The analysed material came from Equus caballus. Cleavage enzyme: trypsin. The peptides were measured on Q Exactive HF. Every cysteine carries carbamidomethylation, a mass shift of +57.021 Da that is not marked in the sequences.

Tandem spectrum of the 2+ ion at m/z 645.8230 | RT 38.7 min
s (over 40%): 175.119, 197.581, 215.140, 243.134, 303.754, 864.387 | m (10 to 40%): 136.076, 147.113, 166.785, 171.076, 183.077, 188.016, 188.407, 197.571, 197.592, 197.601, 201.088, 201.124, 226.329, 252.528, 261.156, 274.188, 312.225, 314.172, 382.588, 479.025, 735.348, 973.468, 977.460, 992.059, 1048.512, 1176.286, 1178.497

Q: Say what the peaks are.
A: y1 (175.119) | y2 (274.188) | y6 (735.348) | y7 (864.387) | y9 (1048.512) | b2 (243.134) | b3 (314.172) | a2 (215.140) | internal-EA-H2O (183.077) | internal-EA (201.088)

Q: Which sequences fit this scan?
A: LEALETACEVR
Estimated confidence: very strong
Not ruled out: none found

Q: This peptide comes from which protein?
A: Coiled-coil and C2 domain-containing protein 1A (CC2D1A, F7DVZ8), residues 758 to 768.

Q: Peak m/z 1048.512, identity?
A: The annotation at m/z 1048.512 is y9, which stands for the last 9 residues (ALETACEVR), charge 1+.